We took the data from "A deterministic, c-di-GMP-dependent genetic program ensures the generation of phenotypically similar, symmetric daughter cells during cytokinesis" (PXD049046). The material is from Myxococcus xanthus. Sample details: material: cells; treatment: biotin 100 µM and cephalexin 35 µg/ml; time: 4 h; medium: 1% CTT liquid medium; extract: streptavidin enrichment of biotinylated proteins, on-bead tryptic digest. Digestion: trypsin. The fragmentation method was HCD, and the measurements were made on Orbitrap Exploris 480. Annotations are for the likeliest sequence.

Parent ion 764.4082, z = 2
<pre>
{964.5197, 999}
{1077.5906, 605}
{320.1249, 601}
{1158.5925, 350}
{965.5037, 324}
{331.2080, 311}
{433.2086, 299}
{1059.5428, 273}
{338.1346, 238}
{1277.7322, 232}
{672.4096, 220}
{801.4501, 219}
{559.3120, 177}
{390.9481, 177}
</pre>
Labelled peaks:
y3: 331.2080
y5: 559.3120
y6: 672.4096
y7: 801.4501
y8: 964.5197
y9: 1077.5906
y11: 1277.7322
b3: 338.1346
b3-H2O: 320.1249
b4-H2O: 433.2086
First choice: SYSIIYELIDGVR (confidence 99%)
Mods: none
Chemical formula: C70H110N16O22
Precursor error: +2.5 ppm
Share of listed intensity explained: 78%
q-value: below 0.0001
Protein: Translation initiation factor IF-2 (infB, Q1DAM6)
Neutral mass: 1526.802 Da